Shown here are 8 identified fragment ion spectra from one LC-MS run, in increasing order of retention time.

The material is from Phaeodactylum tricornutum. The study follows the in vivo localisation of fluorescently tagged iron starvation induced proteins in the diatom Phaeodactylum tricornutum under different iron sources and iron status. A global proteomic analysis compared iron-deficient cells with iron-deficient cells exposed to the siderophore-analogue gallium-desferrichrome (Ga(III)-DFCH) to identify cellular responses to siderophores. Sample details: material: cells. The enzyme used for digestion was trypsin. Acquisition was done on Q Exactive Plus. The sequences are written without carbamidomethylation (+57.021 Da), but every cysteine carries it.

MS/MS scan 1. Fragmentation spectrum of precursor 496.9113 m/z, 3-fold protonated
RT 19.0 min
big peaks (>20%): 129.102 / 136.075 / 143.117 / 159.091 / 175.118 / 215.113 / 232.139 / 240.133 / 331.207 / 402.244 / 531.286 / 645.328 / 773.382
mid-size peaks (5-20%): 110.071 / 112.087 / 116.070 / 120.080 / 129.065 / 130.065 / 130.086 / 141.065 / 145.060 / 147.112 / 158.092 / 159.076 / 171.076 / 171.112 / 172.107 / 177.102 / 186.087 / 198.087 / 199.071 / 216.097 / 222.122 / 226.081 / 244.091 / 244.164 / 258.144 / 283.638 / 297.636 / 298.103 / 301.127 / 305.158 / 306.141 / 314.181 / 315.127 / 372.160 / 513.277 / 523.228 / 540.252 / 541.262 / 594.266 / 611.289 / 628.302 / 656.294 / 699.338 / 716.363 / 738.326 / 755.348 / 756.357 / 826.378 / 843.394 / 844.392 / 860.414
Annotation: 175.12: y1, 232.14: y2, 331.21: y3, 402.24: y4, 531.29: y5, 645.33: y6, 716.36: y7, 773.38: y8, 860.41: y9, 258.14: b2, 844.39: b8, 158.09: y1-NH3, 215.11: y2-NH3, 314.18: y3-NH3, 513.28: y5-H2O, 628.30: y6-NH3, 699.34: y7-NH3, 756.36: y8-NH3, 843.39: y9-NH3, 240.13: b2-H2O, 540.25: b4-H2O, 611.29: b5-H2O, 755.35: b7-H2O, 826.38: b8-H2O, 129.07: int. GA, 141.07: int. AS-H2O, 143.12: int. AV-CO, 145.06: int. SG, 159.08: int. AS, 171.11: int. AV, 186.09: int. NA, 198.09: int. ASG-H2O, 216.10: int. ASG, 226.08: int. NE-H2O, 244.09: int. NE, 301.13: int. WN, 315.13: int. ANE, 112.09: imm. R-NH3, 159.09: imm. W
Candidate peptides:
1. EKWNASGANEAVGR [99%]
Share of listed intensity explained: 75%
Neutral mass: 1487.712 Da

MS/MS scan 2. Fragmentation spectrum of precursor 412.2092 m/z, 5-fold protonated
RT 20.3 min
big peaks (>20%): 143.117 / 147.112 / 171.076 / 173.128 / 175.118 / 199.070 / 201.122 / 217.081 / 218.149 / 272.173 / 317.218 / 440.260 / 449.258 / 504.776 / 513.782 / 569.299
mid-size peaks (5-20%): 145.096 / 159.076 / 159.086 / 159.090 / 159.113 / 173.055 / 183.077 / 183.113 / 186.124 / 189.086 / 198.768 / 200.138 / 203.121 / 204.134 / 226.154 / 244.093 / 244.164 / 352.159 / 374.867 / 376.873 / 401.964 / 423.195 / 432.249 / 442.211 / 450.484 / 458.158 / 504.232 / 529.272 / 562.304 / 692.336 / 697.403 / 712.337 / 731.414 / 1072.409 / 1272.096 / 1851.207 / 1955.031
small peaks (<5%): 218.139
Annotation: 147.11: y1, 218.15: y2, 317.22: y3, 159.11: y3^2+, 432.25: y4, 569.30: y5, 697.40: y6, 449.26: y8^2+, 513.78: y9^2+, 217.08: b2, 200.14: y2-H2O, 201.12: y2-NH3, 440.26: y8-H2O^2+, 504.78: y9-H2O^2+, 199.07: b2-H2O, 189.09: a2, 352.16: int. HDV, 423.20: int. HDVA
Candidate peptides:
1. TDQQSKDEVESLKHDVAK [99%]
Share of listed intensity explained: 40%
Neutral mass: 2056.010 Da

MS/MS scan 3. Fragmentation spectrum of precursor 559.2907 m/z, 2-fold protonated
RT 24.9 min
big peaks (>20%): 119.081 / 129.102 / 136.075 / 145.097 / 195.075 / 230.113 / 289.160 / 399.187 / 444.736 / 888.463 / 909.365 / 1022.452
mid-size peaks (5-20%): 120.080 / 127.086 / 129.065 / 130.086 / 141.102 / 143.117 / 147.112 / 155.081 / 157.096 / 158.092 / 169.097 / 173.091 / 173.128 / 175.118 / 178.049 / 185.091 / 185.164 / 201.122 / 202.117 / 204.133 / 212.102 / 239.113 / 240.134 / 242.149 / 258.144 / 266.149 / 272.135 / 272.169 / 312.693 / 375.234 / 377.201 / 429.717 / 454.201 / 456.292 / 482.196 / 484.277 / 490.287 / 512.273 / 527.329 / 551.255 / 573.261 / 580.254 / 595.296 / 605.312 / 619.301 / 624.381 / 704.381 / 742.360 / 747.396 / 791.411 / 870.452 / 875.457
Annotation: 147.11: y1, 377.20: y3, 490.29: y4, 605.31: y5, 704.38: y6, 791.41: y7, 888.46: y8, 444.74: y8^2+, 230.11: b2, 129.10: y1-H2O, 130.09: y1-NH3, 258.14: y2-H2O, 870.45: y8-H2O, 212.10: b2-H2O, 202.12: a2, 399.19: int. PSVD, 512.27: int. PSVDL
Candidate peptides:
1. TQPSVDLTEK [99%]
Share of listed intensity explained: 39%
Neutral mass: 1116.567 Da

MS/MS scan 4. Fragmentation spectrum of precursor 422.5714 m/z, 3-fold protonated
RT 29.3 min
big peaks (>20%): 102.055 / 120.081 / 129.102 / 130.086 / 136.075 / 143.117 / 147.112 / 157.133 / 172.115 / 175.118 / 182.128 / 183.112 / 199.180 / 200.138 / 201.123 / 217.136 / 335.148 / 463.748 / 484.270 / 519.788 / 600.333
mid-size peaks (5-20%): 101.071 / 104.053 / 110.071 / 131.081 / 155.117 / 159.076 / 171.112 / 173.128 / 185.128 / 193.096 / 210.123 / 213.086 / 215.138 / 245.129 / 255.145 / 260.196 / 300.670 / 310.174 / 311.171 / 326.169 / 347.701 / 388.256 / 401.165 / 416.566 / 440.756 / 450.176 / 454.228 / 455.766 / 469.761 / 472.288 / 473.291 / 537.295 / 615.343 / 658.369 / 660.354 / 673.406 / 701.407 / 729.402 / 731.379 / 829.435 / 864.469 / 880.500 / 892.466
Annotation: 147.11: y1, 310.17: y2, 880.50: y7, 440.76: y7^2+, 484.27: y8^2+, 519.79: y9^2+, 129.10: y1-H2O, 130.09: y1-NH3, 210.12: b2-H2O, 347.70: b7-H2O^2+, 469.76: b9-H2O^2+, 101.07: a1, 200.14: a2, 416.57: p-H2O^3+, 120.08: imm. F, 136.08: imm. Y
Candidate peptides:
1. QVASGLRPFYK [99%]
Share of listed intensity explained: 36%
Neutral mass: 1264.692 Da

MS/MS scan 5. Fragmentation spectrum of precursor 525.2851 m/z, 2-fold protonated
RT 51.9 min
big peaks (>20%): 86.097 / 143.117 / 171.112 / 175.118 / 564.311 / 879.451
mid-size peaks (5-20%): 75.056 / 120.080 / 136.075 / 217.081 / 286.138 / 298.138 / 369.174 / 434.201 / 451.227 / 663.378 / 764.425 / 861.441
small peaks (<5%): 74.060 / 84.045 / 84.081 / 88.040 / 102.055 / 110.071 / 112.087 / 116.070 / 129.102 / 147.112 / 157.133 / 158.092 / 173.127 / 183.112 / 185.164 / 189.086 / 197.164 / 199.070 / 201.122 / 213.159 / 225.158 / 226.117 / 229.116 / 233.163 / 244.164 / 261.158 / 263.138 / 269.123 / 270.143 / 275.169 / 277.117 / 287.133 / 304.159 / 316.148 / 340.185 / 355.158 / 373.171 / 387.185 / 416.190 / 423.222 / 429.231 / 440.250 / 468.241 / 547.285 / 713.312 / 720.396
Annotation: 175.12: y1, 304.16: y2, 451.23: y3, 564.31: y4, 663.38: y5, 764.43: y6, 879.45: y7, 171.11: b2, 286.14: b3, 387.19: b4, 158.09: y1-NH3, 287.13: y2-NH3, 434.20: y3-NH3, 547.29: y4-NH3, 861.44: y7-H2O, 369.17: b4-H2O, 468.24: b5-H2O, 143.12: a2, 173.13: int. TV-CO, 183.11: int. TV-H2O, 185.16: int. VL-CO, 189.09: int. DT-CO, 199.07: int. DT-H2O, 201.12: int. TV, 213.16: int. VL, 217.08: int. DT, 229.12: int. ID, 233.16: int. LF-CO, 261.16: int. LF, 277.12: int. FE, 298.14: int. DTV-H2O, 316.15: int. DTV, 429.23: int. IDTV, 74.06: imm. T, 84.05: imm. E-H2O, 86.10: imm. L/I, 88.04: imm. D, 102.06: imm. E, 112.09: imm. R-NH3, 120.08: imm. F
Candidate peptides:
1. GIDTVLFER [99%]
Share of listed intensity explained: 88%
Neutral mass: 1048.556 Da

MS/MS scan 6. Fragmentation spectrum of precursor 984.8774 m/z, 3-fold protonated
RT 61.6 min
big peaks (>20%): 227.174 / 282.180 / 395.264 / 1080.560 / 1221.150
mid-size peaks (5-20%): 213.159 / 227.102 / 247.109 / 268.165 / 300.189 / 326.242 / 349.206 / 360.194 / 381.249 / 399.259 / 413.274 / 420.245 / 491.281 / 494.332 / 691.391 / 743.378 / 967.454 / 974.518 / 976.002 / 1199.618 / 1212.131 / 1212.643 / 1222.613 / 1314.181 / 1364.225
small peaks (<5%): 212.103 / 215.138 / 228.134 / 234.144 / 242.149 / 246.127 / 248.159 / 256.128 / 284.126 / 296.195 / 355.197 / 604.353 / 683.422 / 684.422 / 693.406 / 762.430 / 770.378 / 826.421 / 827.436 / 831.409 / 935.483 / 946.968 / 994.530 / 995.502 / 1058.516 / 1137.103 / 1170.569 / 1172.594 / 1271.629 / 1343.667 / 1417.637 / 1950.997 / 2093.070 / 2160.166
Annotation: 248.16: y2, 349.21: y3, 420.25: y4, 491.28: y5, 691.39: y7, 762.43: y8, 974.52: y20^2+, 1080.56: y22^2+, 1137.10: y23^2+, 1221.15: y25^2+, 1314.18: y27^2+, 227.17: b2, 326.24: b3, 413.27: b4, 1212.13: y25-H2O^2+, 1212.64: y25-NH3^2+, 395.26: b4-H2O, 494.33: b5-H2O, 213.16: int. IV, 242.15: int. GIA, 268.17: int. VPA, 282.18: int. PAL, 300.19: int. IVS, 355.20: int. SVPA, 381.25: int. VPAL, 399.26: int. IVSV
Candidate peptides:
1. IIVSVPALPDSVASRPTESTGIASLAATTK [90%]
Share of listed intensity explained: 74%
Neutral mass: 2951.610 Da

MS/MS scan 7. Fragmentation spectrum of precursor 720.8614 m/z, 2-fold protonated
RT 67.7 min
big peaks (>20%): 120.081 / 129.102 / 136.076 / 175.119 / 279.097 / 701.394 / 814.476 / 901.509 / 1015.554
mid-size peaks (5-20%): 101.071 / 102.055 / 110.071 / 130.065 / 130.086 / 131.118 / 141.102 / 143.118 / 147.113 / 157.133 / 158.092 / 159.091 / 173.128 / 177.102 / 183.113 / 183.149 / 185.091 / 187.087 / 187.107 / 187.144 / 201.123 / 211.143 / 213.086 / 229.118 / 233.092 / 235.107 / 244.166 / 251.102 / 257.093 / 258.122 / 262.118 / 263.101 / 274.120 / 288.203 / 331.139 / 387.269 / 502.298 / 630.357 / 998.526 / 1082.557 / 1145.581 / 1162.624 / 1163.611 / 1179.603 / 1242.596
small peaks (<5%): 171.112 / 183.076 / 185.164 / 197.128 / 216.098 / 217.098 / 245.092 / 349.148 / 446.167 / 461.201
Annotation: 175.12: y1, 288.20: y2, 387.27: y3, 502.30: y4, 630.36: y5, 701.39: y6, 814.48: y7, 901.51: y8, 1015.55: y9, 1162.62: y10, 279.10: b2, 158.09: y1-NH3, 998.53: y9-NH3, 1145.58: y10-NH3, 251.10: a2, 173.13: int. SI-CO, 183.11: int. SI-H2O, 201.12: int. SI, 235.11: int. DF-CO, 262.12: int. FN, 263.10: int. DF, 331.14: int. FNS-H2O, 349.15: int. FNS, 101.07: imm. Q, 120.08: imm. F, 136.08: imm. Y
Candidate peptides:
1. YDFNSIAQDVLR [99%]
Share of listed intensity explained: 66%
Neutral mass: 1439.708 Da

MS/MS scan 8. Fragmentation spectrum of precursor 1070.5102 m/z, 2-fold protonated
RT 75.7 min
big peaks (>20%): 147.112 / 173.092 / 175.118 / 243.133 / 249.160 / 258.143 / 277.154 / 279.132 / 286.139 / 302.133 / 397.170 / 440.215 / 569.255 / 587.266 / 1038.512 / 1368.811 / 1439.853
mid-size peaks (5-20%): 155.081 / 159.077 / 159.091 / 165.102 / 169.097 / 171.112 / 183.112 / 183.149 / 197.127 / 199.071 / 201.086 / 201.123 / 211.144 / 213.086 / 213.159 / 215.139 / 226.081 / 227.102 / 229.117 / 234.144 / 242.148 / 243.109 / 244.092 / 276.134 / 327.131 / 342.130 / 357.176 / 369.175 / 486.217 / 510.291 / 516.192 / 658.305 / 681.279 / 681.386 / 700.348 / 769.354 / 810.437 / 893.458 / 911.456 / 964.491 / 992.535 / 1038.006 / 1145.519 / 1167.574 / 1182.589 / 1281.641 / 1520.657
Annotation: 147.11: y1, 234.14: y2, 510.29: y4, 1167.57: y10, 1281.64: y11, 277.15: b2, 440.22: b3, 249.16: a2
Candidate peptides:
1. IYYSSSTGNTEQVAEYISK [90%]
Share of listed intensity explained: 15%
Neutral mass: 2139.006 Da